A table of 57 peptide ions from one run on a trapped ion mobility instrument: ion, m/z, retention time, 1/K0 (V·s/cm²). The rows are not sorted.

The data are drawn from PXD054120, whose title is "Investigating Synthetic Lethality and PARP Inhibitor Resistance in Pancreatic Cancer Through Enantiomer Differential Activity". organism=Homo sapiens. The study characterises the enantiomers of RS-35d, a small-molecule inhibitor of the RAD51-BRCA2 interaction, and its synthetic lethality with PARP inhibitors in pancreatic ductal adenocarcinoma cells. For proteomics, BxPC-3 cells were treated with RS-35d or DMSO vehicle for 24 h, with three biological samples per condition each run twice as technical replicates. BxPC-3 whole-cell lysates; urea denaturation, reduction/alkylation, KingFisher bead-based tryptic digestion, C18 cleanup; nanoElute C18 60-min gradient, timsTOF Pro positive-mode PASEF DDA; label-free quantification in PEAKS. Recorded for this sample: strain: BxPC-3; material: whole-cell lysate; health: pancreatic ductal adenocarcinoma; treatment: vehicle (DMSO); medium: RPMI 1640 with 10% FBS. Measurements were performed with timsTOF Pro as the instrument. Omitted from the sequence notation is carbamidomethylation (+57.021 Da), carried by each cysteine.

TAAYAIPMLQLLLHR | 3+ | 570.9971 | 54.6 min | 0.878
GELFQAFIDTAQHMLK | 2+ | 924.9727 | 57.4 min | 1.218
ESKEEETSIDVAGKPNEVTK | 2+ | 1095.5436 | 20.0 min | 1.188
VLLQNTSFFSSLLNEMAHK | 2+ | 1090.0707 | 55.5 min | 1.350
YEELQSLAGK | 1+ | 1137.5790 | 26.7 min | 1.197
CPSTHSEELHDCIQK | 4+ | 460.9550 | 15.5 min | 0.767
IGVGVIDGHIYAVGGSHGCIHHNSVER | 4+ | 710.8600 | 26.9 min | 0.945
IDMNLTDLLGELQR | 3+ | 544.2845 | 57.7 min | 0.837
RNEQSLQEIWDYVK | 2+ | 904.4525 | 41.3 min | 1.105
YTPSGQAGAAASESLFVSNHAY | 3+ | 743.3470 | 58.2 min | 0.960
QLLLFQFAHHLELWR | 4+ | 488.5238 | 52.1 min | 0.822
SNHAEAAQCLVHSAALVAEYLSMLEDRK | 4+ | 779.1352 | 54.5 min | 1.023
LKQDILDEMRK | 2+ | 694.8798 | 24.4 min | 0.992
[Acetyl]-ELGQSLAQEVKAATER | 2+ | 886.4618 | 31.5 min | 1.154
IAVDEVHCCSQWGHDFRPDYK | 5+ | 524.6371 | 29.2 min | 0.836
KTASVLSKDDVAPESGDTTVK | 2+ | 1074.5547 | 21.0 min | 1.195
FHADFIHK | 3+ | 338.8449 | 19.6 min | 0.680
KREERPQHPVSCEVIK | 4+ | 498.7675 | 12.6 min | 0.833
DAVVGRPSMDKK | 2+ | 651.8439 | 14.1 min | 0.971
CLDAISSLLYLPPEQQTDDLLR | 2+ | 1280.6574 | 57.4 min | 1.333
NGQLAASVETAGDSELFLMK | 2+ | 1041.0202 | 58.3 min | 1.208
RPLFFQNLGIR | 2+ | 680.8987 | 38.1 min | 0.988
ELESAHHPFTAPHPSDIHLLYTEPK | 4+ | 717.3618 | 31.8 min | 0.993
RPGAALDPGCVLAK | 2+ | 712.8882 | 26.7 min | 1.021
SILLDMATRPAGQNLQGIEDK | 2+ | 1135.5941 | 39.5 min | 1.257
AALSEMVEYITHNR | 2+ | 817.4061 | 43.1 min | 1.111
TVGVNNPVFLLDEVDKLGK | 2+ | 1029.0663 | 50.0 min | 1.241
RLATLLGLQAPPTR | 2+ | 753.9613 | 34.3 min | 1.042
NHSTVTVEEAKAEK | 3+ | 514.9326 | 12.4 min | 0.823
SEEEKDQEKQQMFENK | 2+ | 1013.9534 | 14.6 min | 1.121
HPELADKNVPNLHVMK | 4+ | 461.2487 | 23.9 min | 0.791
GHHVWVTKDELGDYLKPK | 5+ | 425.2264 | 28.0 min | 0.784
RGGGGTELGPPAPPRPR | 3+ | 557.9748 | 18.5 min | 0.839
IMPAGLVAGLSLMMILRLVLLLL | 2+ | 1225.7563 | 59.1 min | 1.370
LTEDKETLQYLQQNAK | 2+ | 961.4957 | 28.5 min | 1.150
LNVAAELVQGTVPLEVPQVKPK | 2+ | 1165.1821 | 45.9 min | 1.353
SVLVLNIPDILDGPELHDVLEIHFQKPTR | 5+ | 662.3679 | 57.1 min | 0.924
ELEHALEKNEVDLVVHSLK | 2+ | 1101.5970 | 35.6 min | 1.282
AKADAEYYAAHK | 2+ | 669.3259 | 12.3 min | 0.990
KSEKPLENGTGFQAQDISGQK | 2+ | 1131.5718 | 21.8 min | 1.198
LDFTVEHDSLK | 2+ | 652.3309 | 29.2 min | 0.975
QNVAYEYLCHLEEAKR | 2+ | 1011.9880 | 34.8 min | 1.187
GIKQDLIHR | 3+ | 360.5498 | 16.2 min | 0.703
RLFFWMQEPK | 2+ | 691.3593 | 40.4 min | 0.999
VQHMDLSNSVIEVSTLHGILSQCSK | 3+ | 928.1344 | 43.4 min | 1.140
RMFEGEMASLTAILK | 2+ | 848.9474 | 46.0 min | 1.091
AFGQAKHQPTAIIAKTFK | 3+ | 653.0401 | 22.6 min | 0.969
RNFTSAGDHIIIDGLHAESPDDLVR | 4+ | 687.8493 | 36.9 min | 0.961
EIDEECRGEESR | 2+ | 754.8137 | 14.7 min | 0.974
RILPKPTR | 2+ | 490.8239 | 12.0 min | 0.830
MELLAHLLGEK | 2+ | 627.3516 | 42.2 min | 0.950
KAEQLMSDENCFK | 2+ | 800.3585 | 22.8 min | 1.036
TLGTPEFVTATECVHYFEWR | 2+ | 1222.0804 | 46.7 min | 1.338
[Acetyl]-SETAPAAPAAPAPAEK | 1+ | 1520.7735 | 25.8 min | 1.256
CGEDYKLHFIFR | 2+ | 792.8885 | 33.7 min | 1.073
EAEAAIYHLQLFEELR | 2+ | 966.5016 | 46.5 min | 1.196
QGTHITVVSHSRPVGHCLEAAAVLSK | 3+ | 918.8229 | 24.5 min | 1.061